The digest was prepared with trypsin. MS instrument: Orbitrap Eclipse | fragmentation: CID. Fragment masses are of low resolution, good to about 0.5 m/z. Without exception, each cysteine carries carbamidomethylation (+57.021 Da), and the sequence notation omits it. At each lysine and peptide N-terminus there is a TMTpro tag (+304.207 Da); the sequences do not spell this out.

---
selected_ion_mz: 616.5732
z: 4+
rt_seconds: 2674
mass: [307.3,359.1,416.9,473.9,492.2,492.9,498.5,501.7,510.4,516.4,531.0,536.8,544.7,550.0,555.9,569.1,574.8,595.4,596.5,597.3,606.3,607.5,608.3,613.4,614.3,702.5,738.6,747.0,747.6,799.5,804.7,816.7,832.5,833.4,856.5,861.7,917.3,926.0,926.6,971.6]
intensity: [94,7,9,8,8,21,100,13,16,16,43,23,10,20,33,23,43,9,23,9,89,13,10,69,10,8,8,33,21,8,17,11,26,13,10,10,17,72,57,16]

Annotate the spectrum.
y5	516.4
y6	613.4
y6++	307.3
y8	799.5
y9	856.5
y10	971.6
y11++	702.5
y13++	816.7
y13+++	544.7
b3	606.3
b5	832.5
b5++	416.9
b7++	531.0
b8++	747.0
b9++	804.7
b11++	861.7
b12++	926.0
y6-H2O	595.4
y6-NH3	596.5
y6-NH3 M+1	597.3
y6 M+1	614.3
b5 M+1	833.4

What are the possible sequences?
SVDPENNKDGGEPGGNIR
Assignment confidence: high
Not ruled out: none

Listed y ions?
y5, y6, y8, y9, y10, y11 and y13.

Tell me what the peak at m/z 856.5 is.
Peak at m/z 856.5, assigned y9: the last 9 residues (GGEPGGNIR), charge 1+.